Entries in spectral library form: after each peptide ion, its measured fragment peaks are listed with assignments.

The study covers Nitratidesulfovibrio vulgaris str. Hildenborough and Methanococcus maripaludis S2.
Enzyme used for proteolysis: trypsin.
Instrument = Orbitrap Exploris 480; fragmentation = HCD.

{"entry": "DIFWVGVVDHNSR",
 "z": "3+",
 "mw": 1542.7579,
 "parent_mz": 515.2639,
 "ms2": [[110.072, 1, "Imm-H"], [120.081, 37, "Imm-F"], [129.103, 6, "int(VG-28)"], [130.066, 3], [132.081, 4], [141.103, 4], [156.102, 5], [157.097, 4, "int(VG)"], [159.092, 12, "Imm-W"], [170.061, 2], [175.087, 21], [175.116, 3], [183.114, 4], [186.128, 2], [187.088, 6], [201.124, 100, "a_2"], [211.146, 1], [213.140, 1], [229.119, 20, "b_2"], [241.135, 4], [256.167, 5, "int(VGV)"], [257.131, 3, "y_4^2"], [258.162, 14, "int(WV-28)"], [262.152, 2, "y_2"], [286.157, 5, "int(WV)"], [306.161, 23, "int(FW-28)"], [314.644, 3, "y_5^2"], [316.167, 1], [326.151, 1], [331.167, 1], [334.156, 31, "int(FW)"], [343.178, 5, "int(WVG)"], [364.179, 11, "y_6^2"], [376.192, 10, "b_3"], [384.862, 1], [413.713, 6, "y_7^2"], [414.256, 1], [433.224, 3, "int(FWV)"], [442.225, 25, "y_8^2"], [482.754, 2, "y_9-18^2"], [490.246, 3, "int(FWVG)"], [491.759, 31, "y_9^2"], [496.228, 1, "y_4-17"], [513.255, 26, "y_4"], [561.323, 2], [562.270, 2, "b_4"], [576.286, 11, "y_10-17^2"], [584.798, 10, "b_10^2"], [589.317, 1], [611.256, 1, "y_5-17"], [628.282, 24, "y_5"], [643.366, 1], [658.333, 6, "y_11^2"], [709.345, 1, "y_6-18"], [710.331, 1, "y_6-17"], [727.351, 30, "y_6"], [772.402, 2], [826.419, 7, "y_7"], [829.423, 4], [865.437, 1, "y_8-18"], [866.424, 3], [883.442, 57, "y_8"], [965.496, 2], [982.512, 30, "y_9"]]}
Estimated probability: 0.99

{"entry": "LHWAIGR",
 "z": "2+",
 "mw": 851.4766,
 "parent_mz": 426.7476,
 "ms2": [[102.055, 3], [110.071, 17, "Imm-H"], [115.087, 1], [120.081, 3], [129.102, 4], [138.067, 1], [147.113, 1], [155.082, 1], [157.134, 1], [166.061, 17], [169.134, 2], [175.119, 4, "y_1"], [178.134, 4], [183.113, 3], [199.072, 2], [201.123, 2], [211.108, 1], [215.114, 2, "y_2-17"], [217.083, 2], [223.156, 13, "a_2"], [226.156, 2], [227.176, 1], [232.140, 2, "y_2"], [234.124, 14], [251.151, 36, "b_2"], [258.123, 2, "int(WA)"], [280.130, 2], [296.151, 4, "int(HW-28)"], [324.146, 4, "int(HW)"], [327.192, 1], [328.198, 2, "y_3-17"], [345.226, 4, "y_3"], [370.204, 37, "y_6^2"], [375.196, 1], [400.255, 1], [409.228, 4], [416.262, 26, "y_4"], [417.742, 1, "precursor-18^2"], [437.230, 6, "b_3"], [508.268, 1, "b_4"], [526.306, 1], [540.291, 1], [568.286, 5], [585.315, 3, "y_5-17"], [602.342, 100, "y_5"], [635.312, 2], [667.354, 3], [681.365, 2], [706.353, 1], [710.394, 2], [738.390, 4], [739.400, 6, "y_6"], [752.409, 2]]}
Estimated probability: 0.99

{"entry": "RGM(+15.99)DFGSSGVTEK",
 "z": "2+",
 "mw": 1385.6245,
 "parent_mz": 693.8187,
 "ms2": [[102.055, 4, "Imm-E"], [129.102, 15, "y_1-18"], [130.086, 9, "y_1-17"], [147.113, 20, "y_1"], [227.104, 2], [231.098, 2], [240.135, 6], [258.145, 14, "y_2-18"], [276.156, 13, "y_2"], [356.145, 2], [358.183, 3], [359.194, 2, "y_3-18"], [377.204, 19, "y_3"], [409.667, 2], [412.194, 5, "b_4-64"], [447.183, 4, "b_9-18^2"], [461.261, 2], [476.194, 7, "b_4"], [502.252, 10], [524.246, 2], [533.297, 3, "y_5"], [547.242, 2, "b_11-18^2"], [556.246, 4, "b_11^2"], [620.325, 2, "y_6"], [642.322, 2], [643.324, 2], [648.311, 3], [652.816, 7], [653.313, 9], [661.822, 100, "precursor-64^2"], [674.311, 5], [676.317, 2], [680.282, 2, "b_6"], [684.820, 10, "precursor-18^2"], [685.314, 14, "precursor-17^2"], [755.408, 2], [756.411, 2], [767.317, 2, "b_7"], [847.370, 5, "b_9-64"], [854.346, 3, "b_8"], [857.455, 2], [884.451, 9], [885.453, 17], [911.375, 14, "b_9"], [918.446, 5], [946.441, 8, "b_10-64"], [982.447, 6, "a_10"], [1003.463, 2], [1010.439, 13, "b_10"], [1019.489, 2], [1029.472, 2], [1047.489, 6, "b_11-64"], [1067.464, 2], [1083.526, 3], [1093.479, 2, "b_11-18"], [1110.543, 2], [1111.520, 14], [1148.535, 2], [1176.530, 7, "b_12-64"], [1194.542, 2], [1212.569, 3], [1240.556, 11], [1241.542, 7], [1258.569, 2]]}
Estimated probability: 0.99

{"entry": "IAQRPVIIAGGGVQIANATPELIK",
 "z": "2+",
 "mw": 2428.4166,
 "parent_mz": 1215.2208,
 "ms2": [[129.102, 5, "y_1-18"], [135.015, 7], [135.030, 18], [135.071, 14], [135.086, 38], [135.127, 5], [135.142, 14], [147.113, 6, "y_1"], [227.103, 12, "int(PE)"], [260.198, 9, "y_2"], [340.188, 25, "int(PEL)"], [373.281, 16, "y_3"], [425.276, 8], [441.233, 5, "int(TPEL)"], [453.272, 13, "int(PELI)"], [469.290, 17, "b_4"], [567.342, 5, "b_12^2"], [599.378, 100, "y_5"], [616.880, 5, "b_13^2"], [665.408, 6, "b_6"], [680.908, 10, "b_14^2"], [700.426, 21, "y_6"], [737.454, 7, "b_15^2"], [771.463, 9, "y_7"], [772.971, 4, "b_16^2"], [778.498, 11, "b_7"], [830.493, 4], [865.511, 21, "b_18^2"], [885.508, 13, "y_8"], [891.581, 15, "b_8"], [907.027, 5, "b_19-18^2"], [907.528, 9, "b_19-17^2"], [916.036, 11, "b_19^2"], [956.547, 12, "y_9"], [962.619, 14, "b_9"], [1019.637, 4, "b_10"], [1020.583, 4, "b_21-17^2"], [1029.583, 6], [1076.650, 7, "b_11"], [1077.120, 5, "b_22-17^2"], [1085.634, 6, "b_22^2"], [1086.129, 9, "b_22^2 M+1"], [1133.669, 7, "b_12"], [1142.183, 6], [1142.669, 10], [1193.207, 7], [1193.709, 14], [1197.700, 7, "y_11"], [1206.216, 17, "precursor-18^2"], [1206.715, 45, "precursor-17^2"], [1208.187, 5], [1232.753, 13, "b_13"], [1360.807, 11, "b_14"], [1445.902, 5, "a_15"], [1467.821, 4, "y_15"], [1473.897, 14, "b_15"], [1544.927, 11, "b_16"], [1658.981, 6, "b_17"], [1730.016, 9, "b_18"], [1787.028, 4], [1803.091, 5], [1804.060, 5], [1831.070, 30, "b_19"], [1833.025, 8]]}
Estimated probability: 0.99

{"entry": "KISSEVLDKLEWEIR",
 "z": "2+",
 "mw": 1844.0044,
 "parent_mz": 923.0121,
 "ms2": [[101.108, 5, "a_1"], [102.551, 14], [102.561, 26], [102.607, 8], [102.617, 16], [120.082, 3], [129.103, 58], [136.077, 3], [171.114, 5], [175.119, 19, "y_1"], [197.166, 9], [214.191, 4, "a_2"], [242.187, 8, "b_2"], [286.104, 4, "int(SSE-18)"], [288.204, 38, "y_2"], [304.114, 7, "int(SSE)"], [329.219, 8, "b_3"], [403.183, 11, "int(SSEV)"], [416.250, 4, "b_4"], [417.254, 8], [516.270, 8], [517.299, 8, "a_5"], [527.282, 5, "b_5-18"], [545.294, 20, "b_5"], [603.327, 31, "y_4"], [609.778, 7], [616.369, 14, "a_6"], [626.353, 4, "b_6-18"], [644.363, 26, "b_6"], [650.872, 4, "y_10^2"], [723.341, 10], [729.452, 7, "a_7"], [732.370, 29, "y_5"], [757.448, 22, "b_7"], [758.910, 10, "y_12^2"], [759.399, 5], [793.420, 7, "y_13-18^2"], [802.422, 100, "y_13^2"], [840.383, 5], [845.455, 34, "y_6"], [848.893, 19], [858.965, 33, "y_14^2"], [872.476, 40, "b_8"], [905.000, 6], [905.502, 8], [905.990, 4], [914.008, 45, "precursor-18^2"], [914.503, 57, "precursor-17^2"], [973.551, 66, "y_7"], [1000.569, 12, "b_9"], [1088.577, 60, "y_8"], [1095.640, 4, "b_10-18"], [1113.662, 11, "b_10"], [1114.642, 4], [1201.661, 75, "y_9"], [1242.694, 15, "b_11"], [1300.732, 41, "y_10"], [1428.793, 4], [1429.771, 17, "y_11"], [1516.803, 18, "y_12"], [1557.816, 12, "b_13"], [1603.837, 38, "y_13"], [1670.921, 4], [1716.908, 5, "y_14"]]}
Estimated probability: 0.99